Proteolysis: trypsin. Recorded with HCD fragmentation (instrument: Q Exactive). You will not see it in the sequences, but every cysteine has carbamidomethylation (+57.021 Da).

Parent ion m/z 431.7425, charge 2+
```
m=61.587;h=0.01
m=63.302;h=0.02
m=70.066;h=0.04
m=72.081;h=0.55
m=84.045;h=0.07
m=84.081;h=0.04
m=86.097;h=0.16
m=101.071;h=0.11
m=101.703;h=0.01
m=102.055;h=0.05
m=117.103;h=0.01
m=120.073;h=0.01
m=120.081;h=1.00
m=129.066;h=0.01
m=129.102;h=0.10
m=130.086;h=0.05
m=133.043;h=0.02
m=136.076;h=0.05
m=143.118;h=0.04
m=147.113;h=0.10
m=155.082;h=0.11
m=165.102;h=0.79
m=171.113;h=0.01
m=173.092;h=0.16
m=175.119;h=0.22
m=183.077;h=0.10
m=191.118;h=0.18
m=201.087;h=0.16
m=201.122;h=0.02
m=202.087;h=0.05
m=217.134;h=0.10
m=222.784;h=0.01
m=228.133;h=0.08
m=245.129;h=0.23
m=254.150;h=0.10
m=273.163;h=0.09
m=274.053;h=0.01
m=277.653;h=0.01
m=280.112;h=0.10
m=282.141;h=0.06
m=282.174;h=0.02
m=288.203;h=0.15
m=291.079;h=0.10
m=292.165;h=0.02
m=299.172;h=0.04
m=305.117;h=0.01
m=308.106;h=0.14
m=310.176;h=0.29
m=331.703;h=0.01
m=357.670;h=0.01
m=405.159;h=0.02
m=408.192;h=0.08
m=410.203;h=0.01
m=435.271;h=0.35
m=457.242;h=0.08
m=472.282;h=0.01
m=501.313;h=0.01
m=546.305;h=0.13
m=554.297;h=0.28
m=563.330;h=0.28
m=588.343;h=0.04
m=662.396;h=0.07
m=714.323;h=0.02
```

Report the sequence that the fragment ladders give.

The precursor sits at m/z 431.7425 with charge 2+, so the neutral mass is 861.470 Da.

y ions read from the C-terminal end; the starting point is water plus a proton (19.018):
y1 175.119: +156.101 = R
y2 288.203: +113.084 = L/I
y3 435.271: +147.068 = F
y4 563.330: +128.059 = Q
y5 662.396: +99.066 = V
Last y ion to MH+: 200.08 = a gap that could be A + E

The steps fix <200.08>VQFLR, where a mass stands for residues that they leave open. L is written for L/I.

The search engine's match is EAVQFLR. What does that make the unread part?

EA weighs 200.080, for the gap of 200.08.
Whole peptide: calculated 861.471 Da, measured 861.470.

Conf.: 99%
Fragment ions: 72.081 = Imm-V; 84.045 = Imm-E-H2O; 86.097 = Imm-L/I; 101.071 = Imm-Q; 102.055 = a_1; 120.081 = Imm-F; 143.118 = AV-CO internal; 171.113 = AV internal; 173.092 = a_2; 175.119 = y_1; 183.077 = b_2-H2O; 201.087 = b_2; 228.133 = VQ internal; 288.203 = y_2; 299.172 = AVQ internal; 331.703 = y_5++; 410.203 = b_4-H2O; 435.271 = y_3; 546.305 = y_4-NH3; 563.330 = y_4; 662.396 = y_5